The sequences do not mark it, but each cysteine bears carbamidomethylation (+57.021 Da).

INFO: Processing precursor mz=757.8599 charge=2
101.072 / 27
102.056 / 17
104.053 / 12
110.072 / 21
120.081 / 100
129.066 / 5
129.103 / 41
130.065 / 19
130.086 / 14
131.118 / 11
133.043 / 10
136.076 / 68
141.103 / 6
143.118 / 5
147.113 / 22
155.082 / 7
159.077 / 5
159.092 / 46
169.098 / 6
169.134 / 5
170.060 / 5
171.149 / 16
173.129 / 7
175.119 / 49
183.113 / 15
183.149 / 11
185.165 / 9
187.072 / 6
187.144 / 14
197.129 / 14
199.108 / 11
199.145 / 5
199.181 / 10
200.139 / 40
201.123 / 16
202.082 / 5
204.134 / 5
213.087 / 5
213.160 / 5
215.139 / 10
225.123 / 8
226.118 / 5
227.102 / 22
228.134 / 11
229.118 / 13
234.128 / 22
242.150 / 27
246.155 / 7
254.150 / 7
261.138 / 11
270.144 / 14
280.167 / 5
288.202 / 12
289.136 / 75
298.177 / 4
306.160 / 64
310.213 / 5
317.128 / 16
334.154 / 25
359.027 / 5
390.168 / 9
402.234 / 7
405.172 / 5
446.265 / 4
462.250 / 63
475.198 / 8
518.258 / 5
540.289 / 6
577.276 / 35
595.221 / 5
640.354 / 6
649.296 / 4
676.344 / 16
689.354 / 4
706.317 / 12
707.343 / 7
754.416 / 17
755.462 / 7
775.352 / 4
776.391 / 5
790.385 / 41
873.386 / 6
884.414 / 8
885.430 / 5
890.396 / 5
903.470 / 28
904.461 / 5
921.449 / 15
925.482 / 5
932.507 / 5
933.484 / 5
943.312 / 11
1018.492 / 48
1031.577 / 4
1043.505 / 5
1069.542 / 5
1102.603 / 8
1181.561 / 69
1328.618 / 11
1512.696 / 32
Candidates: {"WFYDLNVN(deam)GVMR": "near certain"}
PTMs: deamidation on N8
Backbone bonds with an ion: 10 of 11
Source protein: Variant-surface-glycoprotein phospholipase C (P09194)
Precursor neutral mass: 1513.705 Da
Residues whose order the peaks leave open: G9-V10
Annotated peaks:
mz,ion
175.119,y1
306.160,y2
462.250,y4
577.276,y5
676.344,y6
790.385,y7
903.470,y8
1018.492,y9
1181.561,y10
1328.618,y11
334.154,b2
289.136,y2-NH3
200.139,LN-CO internal
201.123,DL-CO internal
228.134,LN internal
229.118,DL internal
104.053,M immonium
120.081,F immonium
136.076,Y immonium
159.092,W immonium

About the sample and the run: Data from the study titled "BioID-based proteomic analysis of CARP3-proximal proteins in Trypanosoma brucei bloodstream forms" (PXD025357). The sample analysed here came from Trypanosoma brucei. The sample was digested using trypsin. Measurements were performed with Q Exactive as the instrument. Peaks come from MaxQuant's processed lists, in which most multiply charged fragments are given as 1+.